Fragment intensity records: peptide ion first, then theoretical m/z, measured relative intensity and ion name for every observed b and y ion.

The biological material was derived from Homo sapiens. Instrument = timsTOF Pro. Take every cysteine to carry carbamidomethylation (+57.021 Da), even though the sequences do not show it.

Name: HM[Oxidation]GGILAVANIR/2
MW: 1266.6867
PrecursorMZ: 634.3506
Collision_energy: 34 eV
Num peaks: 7
285.102 53 b2
572.352 55 y5
643.389 31 y6
756.473 100 y7
926.578 66 y9
983.600 54 y10
1130.635 76 y11

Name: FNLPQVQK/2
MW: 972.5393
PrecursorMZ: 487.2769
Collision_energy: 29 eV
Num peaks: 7
262.119 28 b2
472.255 21 b4
502.298 30 y4
599.351 100 y5
712.435 55 y6
826.478 51 y7
827.441 22 b7

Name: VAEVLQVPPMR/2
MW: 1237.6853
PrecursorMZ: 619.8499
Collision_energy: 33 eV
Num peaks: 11
300.155 33 b3
399.224 66 b4
403.212 46 y3
500.265 66 y4
512.308 52 b5
599.333 34 y5
640.366 57 b6
727.392 66 y6
840.476 67 y7
939.544 100 y8
1068.587 44 y9

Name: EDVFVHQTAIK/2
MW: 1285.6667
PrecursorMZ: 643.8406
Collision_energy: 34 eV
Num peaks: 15
245.077 44 b2
260.197 73 y2
344.145 41 b3
432.282 35 y4
491.214 27 b4
560.340 54 y5
590.282 42 b5
697.399 34 y6
727.341 22 b6
796.468 100 y7
943.536 5 y8
956.447 21 b8
1042.604 12 y9
1140.568 4 b10
1157.631 23 y10

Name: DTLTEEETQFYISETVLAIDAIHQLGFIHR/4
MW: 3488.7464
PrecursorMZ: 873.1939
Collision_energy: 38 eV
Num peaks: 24
431.214 55 b4
629.352 56 y5
653.854 55 y11++
689.299 29 b6
710.396 59 y12++
745.915 67 y13++
802.457 88 y14++
851.991 44 y15++
870.494 36 y7
902.515 57 y16++
919.389 38 b8
967.036 81 y17++
1007.553 73 y8
1010.552 79 y18++
1067.094 100 y19++
1148.626 53 y20++
1191.675 39 y10
1194.516 50 b10
1222.160 44 y21++
1286.190 71 y22++
1306.702 55 y11
1357.579 44 b11
1419.786 46 y12
1490.823 31 y13

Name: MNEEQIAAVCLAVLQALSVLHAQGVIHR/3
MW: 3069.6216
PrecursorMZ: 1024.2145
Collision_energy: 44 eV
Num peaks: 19
425.262 8 y3
608.849 72 y11++
632.234 6 b5
745.319 37 b6
780.448 31 y7
816.356 47 b7
871.015 49 y16++
887.393 49 b8
963.076 50 y18++
1043.091 52 y19++
1092.625 37 y20++
1128.144 100 y21++
1129.659 69 y10
1163.662 51 y22++
1216.691 50 y11
1220.204 55 y23++
1245.646 30 b23++
1284.234 77 y24++
1329.775 45 y12

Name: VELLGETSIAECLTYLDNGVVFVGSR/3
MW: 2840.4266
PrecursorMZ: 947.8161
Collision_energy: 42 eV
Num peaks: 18
229.118 46 b2
342.202 100 b3
418.241 41 y4
565.309 44 y5
581.814 52 y11++
641.350 18 b6
664.378 17 y6
763.446 42 y7
770.412 38 y14++
820.468 27 y8
829.430 41 b8
934.510 27 y9
942.514 49 b9
1049.537 35 y10
1050.525 32 y19++
1142.594 30 b11
1162.621 34 y11
1426.733 46 y13